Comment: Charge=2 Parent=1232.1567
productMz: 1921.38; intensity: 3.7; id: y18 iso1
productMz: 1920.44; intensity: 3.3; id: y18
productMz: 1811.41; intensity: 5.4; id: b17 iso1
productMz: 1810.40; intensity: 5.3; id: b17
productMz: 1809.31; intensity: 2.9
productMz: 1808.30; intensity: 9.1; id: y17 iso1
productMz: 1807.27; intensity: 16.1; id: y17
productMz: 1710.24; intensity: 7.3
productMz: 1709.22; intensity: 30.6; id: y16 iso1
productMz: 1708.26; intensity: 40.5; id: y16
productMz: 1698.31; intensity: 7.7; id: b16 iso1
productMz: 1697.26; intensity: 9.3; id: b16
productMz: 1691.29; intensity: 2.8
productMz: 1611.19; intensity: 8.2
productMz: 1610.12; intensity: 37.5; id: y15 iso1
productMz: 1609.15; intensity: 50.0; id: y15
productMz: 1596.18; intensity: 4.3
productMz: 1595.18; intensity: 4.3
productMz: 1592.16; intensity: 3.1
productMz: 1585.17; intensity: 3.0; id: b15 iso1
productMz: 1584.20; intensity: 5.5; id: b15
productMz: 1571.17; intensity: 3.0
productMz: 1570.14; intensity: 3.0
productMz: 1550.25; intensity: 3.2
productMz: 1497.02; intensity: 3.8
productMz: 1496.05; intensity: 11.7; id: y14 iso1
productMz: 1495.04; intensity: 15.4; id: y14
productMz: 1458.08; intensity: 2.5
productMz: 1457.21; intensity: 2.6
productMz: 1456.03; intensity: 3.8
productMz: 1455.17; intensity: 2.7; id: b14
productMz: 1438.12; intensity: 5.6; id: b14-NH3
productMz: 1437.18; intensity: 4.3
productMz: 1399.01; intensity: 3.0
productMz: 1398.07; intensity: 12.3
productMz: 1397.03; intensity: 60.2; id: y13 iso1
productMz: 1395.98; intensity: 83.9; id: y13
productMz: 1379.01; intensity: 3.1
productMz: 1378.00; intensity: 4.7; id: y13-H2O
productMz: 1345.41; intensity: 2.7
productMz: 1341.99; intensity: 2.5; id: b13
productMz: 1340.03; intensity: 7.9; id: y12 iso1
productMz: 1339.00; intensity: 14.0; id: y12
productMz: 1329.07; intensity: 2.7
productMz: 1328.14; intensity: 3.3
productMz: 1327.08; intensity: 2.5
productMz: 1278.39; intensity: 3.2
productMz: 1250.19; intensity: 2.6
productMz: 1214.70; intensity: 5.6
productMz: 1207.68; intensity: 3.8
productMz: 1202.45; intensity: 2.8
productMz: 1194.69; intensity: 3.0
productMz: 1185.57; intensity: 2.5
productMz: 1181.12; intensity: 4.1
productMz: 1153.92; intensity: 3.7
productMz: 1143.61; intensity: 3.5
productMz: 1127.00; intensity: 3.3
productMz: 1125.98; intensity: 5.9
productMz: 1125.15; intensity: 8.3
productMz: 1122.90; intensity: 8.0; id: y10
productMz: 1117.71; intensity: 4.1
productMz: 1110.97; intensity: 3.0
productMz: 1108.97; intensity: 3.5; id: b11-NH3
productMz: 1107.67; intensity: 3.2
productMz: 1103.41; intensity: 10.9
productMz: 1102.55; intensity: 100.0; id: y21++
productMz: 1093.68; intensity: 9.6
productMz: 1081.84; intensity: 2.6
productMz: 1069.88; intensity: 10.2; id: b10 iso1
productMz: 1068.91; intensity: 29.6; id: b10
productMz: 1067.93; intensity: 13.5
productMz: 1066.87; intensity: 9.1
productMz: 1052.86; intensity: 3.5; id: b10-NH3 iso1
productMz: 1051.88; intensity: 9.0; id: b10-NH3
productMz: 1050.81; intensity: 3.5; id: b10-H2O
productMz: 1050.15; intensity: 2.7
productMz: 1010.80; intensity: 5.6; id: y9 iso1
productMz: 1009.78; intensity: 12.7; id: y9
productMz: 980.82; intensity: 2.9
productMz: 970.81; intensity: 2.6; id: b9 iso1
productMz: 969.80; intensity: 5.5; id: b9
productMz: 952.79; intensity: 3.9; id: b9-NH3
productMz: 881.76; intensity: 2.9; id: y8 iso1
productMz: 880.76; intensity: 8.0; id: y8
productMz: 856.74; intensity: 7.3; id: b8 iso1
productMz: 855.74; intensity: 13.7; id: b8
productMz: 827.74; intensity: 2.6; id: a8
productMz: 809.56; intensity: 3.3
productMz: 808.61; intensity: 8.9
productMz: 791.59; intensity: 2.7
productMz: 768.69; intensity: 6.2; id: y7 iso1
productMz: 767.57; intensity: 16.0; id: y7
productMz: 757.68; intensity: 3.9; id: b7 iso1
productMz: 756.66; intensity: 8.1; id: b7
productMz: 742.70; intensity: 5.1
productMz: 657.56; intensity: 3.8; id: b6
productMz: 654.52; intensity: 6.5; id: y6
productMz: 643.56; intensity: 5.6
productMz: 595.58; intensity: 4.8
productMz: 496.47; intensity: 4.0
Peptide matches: {"FIPDALVVNVGDTIEILTDGAYK": "99%"}
Mods: none | Elemental formula: C113H179N25O36 | Error: +1.8 ppm | Share of listed intensity explained: 75% | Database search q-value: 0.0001 | Protein: 2-oxoglutarate-iron(II)-dependent oxygenase (SELMODRAFT_453079, D8SPT2) | Residues: 252-274 | Organism: Selaginella moellendorffii | Neutral mass: 2462.299 Da | Residues whose order the peaks leave open: F1-I2, P3-A5, D12-T13, T18-K23

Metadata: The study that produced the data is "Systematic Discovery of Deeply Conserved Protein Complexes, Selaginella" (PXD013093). Origin (species): Selaginella moellendorffii. The sample: run type: fraction series; material: green tissue; extract: native protein extract, size exclusion chromatography; fraction: SEC fraction 26. Protease: trypsin. The instrument in this experiment was Orbitrap Fusion Lumos. Fragment masses are of low resolution, good to about 0.5 m/z.